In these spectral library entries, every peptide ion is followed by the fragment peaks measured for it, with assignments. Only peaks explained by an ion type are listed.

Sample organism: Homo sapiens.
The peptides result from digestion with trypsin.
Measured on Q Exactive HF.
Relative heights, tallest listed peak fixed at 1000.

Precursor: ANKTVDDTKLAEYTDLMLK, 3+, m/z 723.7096
129.10: 1000 y1-H2O
130.09: 70 y1-NH3
136.08: 116 imm Y
147.11: 170 y1
186.09: 58 b2
243.15: 43 int. NK
260.20: 174 y2
391.24: 62 y3
504.32: 62 y4
720.40: 53 y6
828.40: 44 y14(2+)
883.46: 134 y7
928.47: 127 y16(2+)
1012.49: 133 y8
1083.53: 227 y9
1196.61: 140 y10
How sure: confident, 99%

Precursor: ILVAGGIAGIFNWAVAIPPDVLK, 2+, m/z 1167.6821
199.18: 46 a2
227.17: 117 b2
242.15: 27 int. GIA
299.17: 51 int. AGGI
310.14: 50 int. PPD
326.24: 44 b3
355.23: 21 int. IAGI
409.21: 80 int. PPDV
511.32: 69 b6
522.29: 81 int. PPDVL
571.34: 56 y5
624.41: 30 b7
650.39: 80 y6-H2O
668.40: 1000 y6
752.47: 33 b9
781.48: 57 y7
852.52: 54 y8
951.59: 26 y9
1022.63: 28 y10
1469.81: 30 y13
How sure: confident, 99%

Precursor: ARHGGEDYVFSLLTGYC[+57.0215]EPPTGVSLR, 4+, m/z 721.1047
102.06: 108 imm E
120.08: 126 imm F
133.04: 181 imm C(cam)
136.08: 554 imm Y
175.12: 100 y1
290.08: 123 int. C[+57.0215]E
362.16: 169 b7(2+)
365.22: 210 y7(2+)
404.74: 39 y8-H2O(2+)
413.74: 1000 y8(2+)
443.70: 301 b8(2+)
493.23: 300 b9(2+)
531.32: 147 y5
566.76: 204 b10(2+)
601.27: 466 b11-H2O(2+)
610.28: 329 b11(2+)
632.37: 143 y6
657.82: 355 b12-H2O(2+)
666.82: 154 b12(2+)
729.43: 478 y7
764.88: 47 b14-H2O(2+)
793.39: 112 b15-H2O(2+)
802.40: 90 b15(2+)
826.48: 997 y8
886.39: 175 b8
937.52: 39 y9-H2O
955.51: 125 y9
957.45: 87 a9
985.44: 203 b9
1115.55: 95 y10
How sure: confident, 99%

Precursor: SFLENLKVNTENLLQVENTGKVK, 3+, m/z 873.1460
120.08: 173 imm F
129.10: 457 y1-H2O
147.11: 105 y1
200.14: 223 int. NL-CO
207.11: 1000 a2
228.13: 87 int. NL
235.11: 790 b2
243.13: 94 int. LE
246.18: 83 y2
345.14: 75 int. NTE
348.19: 228 b3
357.18: 108 int. LEN
431.30: 83 y4
492.78: 161 y9-H2O(2+)
493.27: 78 y9-NH3(2+)
532.34: 156 y5
558.33: 85 y10(2+)
629.32: 218 b11-H2O(2+)
638.33: 105 b11(2+)
646.39: 213 y6
686.34: 187 b6-H2O
686.84: 151 b12-NH3(2+)
695.35: 242 b12(2+)
704.36: 97 b6
751.90: 362 b13(2+)
775.43: 547 y7
799.43: 106 b14-H2O(2+)
931.51: 197 b8
984.54: 192 y9-H2O
985.53: 391 y9-NH3
1002.56: 791 y9
1115.64: 389 y10
1135.61: 99 y20(2+)
1389.69: 188 b12
How sure: confident, 99%